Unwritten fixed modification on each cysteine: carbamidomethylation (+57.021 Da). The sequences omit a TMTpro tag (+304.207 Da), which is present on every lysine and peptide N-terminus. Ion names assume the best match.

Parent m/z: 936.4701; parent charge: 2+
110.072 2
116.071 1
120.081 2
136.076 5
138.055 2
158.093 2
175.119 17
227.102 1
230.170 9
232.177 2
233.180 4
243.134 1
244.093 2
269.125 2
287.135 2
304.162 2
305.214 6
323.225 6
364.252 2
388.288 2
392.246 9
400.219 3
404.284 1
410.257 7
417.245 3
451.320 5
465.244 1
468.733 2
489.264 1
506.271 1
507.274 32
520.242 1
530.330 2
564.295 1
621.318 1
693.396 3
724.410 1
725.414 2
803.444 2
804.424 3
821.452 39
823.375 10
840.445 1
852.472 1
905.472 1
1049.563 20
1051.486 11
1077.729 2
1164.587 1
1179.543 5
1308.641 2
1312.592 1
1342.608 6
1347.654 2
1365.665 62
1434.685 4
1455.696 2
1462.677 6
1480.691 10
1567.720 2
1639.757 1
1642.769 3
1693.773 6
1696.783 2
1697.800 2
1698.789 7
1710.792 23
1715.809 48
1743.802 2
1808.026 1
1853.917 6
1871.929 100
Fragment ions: 175.119 = y1, 304.162 = y2, 417.245 = y3, 530.330 = y4, 693.396 = y5, 821.452 = y6, 1049.563 = y8, 1164.587 = y9, 1308.641 = y11, 1365.665 = y12, 1480.691 = y13, 392.246 = b1, 507.274 = b2, 564.295 = b3, 621.318 = b4, 823.375 = b6, 1051.486 = b8, 1179.543 = b9, 1342.608 = b10, 1455.696 = b11, 158.093 = y1-NH3, 287.135 = y2-NH3, 400.219 = y3-NH3, 803.444 = y6-H2O, 804.424 = y6-NH3, 1347.654 = y12-H2O, 1462.677 = y13-H2O, 489.264 = b2-H2O, 364.252 = a1, 1871.929 = parent, 243.134 = int. LE, 244.093 = int. DQ, 520.242 = int. IDQY, 136.076 = imm Y, 305.214 = whole tag
Likeliest peptide: SDGGSDIDQYILER 99%
Calculated mass: 1870.9233 Da
Mass error: +1.2 ppm
Cleavages seen: 12 of 13
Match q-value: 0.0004
Taxon: Python bivittatus

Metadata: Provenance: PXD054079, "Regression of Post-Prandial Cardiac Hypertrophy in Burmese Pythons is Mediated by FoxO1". The sample derives from Python bivittatus. The protease used was trypsin. Acquired on Q Exactive HF-X. Multiply charged fragments may be listed at their singly charged m/z, since the data were charge-deconvoluted.